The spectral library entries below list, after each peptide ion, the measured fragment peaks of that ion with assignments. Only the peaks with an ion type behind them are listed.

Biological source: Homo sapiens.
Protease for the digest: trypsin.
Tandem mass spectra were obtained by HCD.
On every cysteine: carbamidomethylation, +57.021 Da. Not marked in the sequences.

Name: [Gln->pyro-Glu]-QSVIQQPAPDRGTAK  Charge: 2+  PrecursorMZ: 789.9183
[129.102,76] "y1-H2O"
[130.086,35] "y1-NH3"
[147.113,52] "y1"
[201.124,27] "y2-NH3"
[218.150,32] "y2"
[226.119,16] "int QP"
[242.150,160] "int IQ"
[257.124,108] "int QQ"
[270.145,16] "a3"
[280.129,37] "b3-H2O"
[298.139,62] "b3"
[341.219,16] "int VIQ"
[370.208,41] "int IQQ"
[376.220,18] "y4"
[383.228,275] "a4"
[411.223,314] "b4"
[428.249,60] "int SVIQ"
[456.747,48] "y9(2+)"
[511.773,29] "y10-H2O(2+)"
[512.264,47] "y10-NH3(2+)"
[532.320,81] "y5"
[537.278,17] "int PAPDR"
[539.282,65] "b5"
[575.802,24] "y11-H2O(2+)"
[576.297,41] "y11-NH3(2+)"
[641.350,16] "y12(2+)"
[667.340,55] "b6"
[726.390,17] "y7-H2O"
[727.378,22] "y7-NH3"
[744.400,140] "y7"
[780.908,15] "precursor-H2O(2+)"
[781.398,18] "precursor-NH3(2+)"
[815.436,70] "y8"
[894.482,39] "y9-H2O"
[912.489,1000] "y9"
[1022.539,31] "y10-H2O"
[1023.526,91] "y10-NH3"
[1040.549,135] "y10"
[1150.596,20] "y11-H2O"
[1151.580,68] "y11-NH3"
[1168.604,126] "y11"
[1281.685,16] "y12"
Estimated confidence: confident

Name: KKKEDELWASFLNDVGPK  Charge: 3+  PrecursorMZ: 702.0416
[159.092,1000] "Imm-W"
[226.156,84] "y2-H2O"
[244.166,165] "y2"
[257.195,127] "b2"
[301.187,833] "y3"
[400.256,547] "y4"
[515.285,149] "y5"
[564.806,325] "b9(2+)"
[629.327,814] "y6"
[742.414,775] "y7"
[758.406,121] "b6"
[871.482,325] "b7"
[889.476,451] "y8"
[976.516,995] "y9"
[1047.554,716] "y10"
Estimated confidence: confident

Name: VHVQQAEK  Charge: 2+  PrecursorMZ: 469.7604
[110.073,225] "Imm-H"
[129.104,135] "y1-H2O"
[130.087,87] "y1-NH3"
[147.114,134] "y1"
[209.141,193] "a2"
[228.136,25] "int VQ"
[237.136,834] "b2"
[258.146,35] "y2-H2O"
[276.158,25] "y2"
[336.206,161] "b3"
[347.193,108] "y3"
[356.195,26] "int VQQ"
[420.225,964] "y7(2+)"
[464.268,24] "b4"
[475.254,77] "y4"
[493.252,30] "int HVQQ"
[585.304,86] "y5-H2O"
[586.294,100] "y5-NH3"
[592.326,26] "b5"
[603.316,225] "y5"
[663.366,73] "b6"
[702.383,1000] "y6"
[792.404,38] "b7"
[839.439,78] "y7"
Estimated confidence: confident

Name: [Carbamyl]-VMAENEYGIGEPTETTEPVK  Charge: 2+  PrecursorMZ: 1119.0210
[129.103,88] "y1-H2O"
[130.086,62] "y1-NH3"
[147.113,189] "y1"
[169.134,68] "int PV-CO"
[197.129,110] "int PV"
[226.084,67] "int EN-H2O"
[244.093,161] "int EN"
[246.128,137] "a2"
[274.123,872] "b2"
[310.140,66] "int EPT-H2O"
[315.130,72] "int AEN"
[328.151,137] "int EPT"
[343.235,626] "y3"
[345.160,333] "b3"
[373.137,49] "int ENE"
[407.156,77] "int NEY"
[429.199,108] "int PTET"
[444.174,149] "int AENE"
[454.267,119] "y4-H2O"
[464.179,68] "int NEYG"
[472.278,73] "y4"
[474.203,153] "b4"
[571.220,152] "b5-NH3"
[573.325,171] "y5"
[659.289,135] "int PTETTE"
[674.374,257] "y6"
[700.262,130] "b6-NH3"
[717.290,154] "b6"
[803.420,94] "y7"
[904.469,49] "y8"
[937.378,52] "b8"
[1001.517,885] "y9"
[1112.554,66] "y10-H2O"
[1130.564,80] "y10"
[1169.577,71] "y11-H2O"
[1187.582,1000] "y11"
[1300.668,121] "y12"
[1357.688,477] "y13"
[1520.746,149] "y14"
Estimated confidence: confident

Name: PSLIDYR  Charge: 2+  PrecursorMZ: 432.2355
[136.076,41] "Imm-Y"
[157.098,161] "a2"
[157.109,12] "y1-H2O"
[158.092,33] "y1-NH3"
[167.082,121] "b2-H2O"
[173.129,34] "int SL-CO"
[175.119,112] "y1"
[185.093,140] "b2"
[201.124,29] "int SL"
[280.166,78] "b3-H2O"
[298.177,52] "b3"
[320.172,13] "y2-H2O"
[321.156,73] "y2-NH3"
[338.183,1000] "y2"
[342.204,15] "int LID"
[429.237,11] "int SLID"
[436.182,17] "y3-NH3"
[453.210,53] "y3"
[526.291,15] "b5"
[566.295,60] "y4"
[679.379,149] "y5"
[748.402,17] "y6-H2O"
[749.392,11] "y6-NH3"
[766.411,285] "y6"
Estimated confidence: confident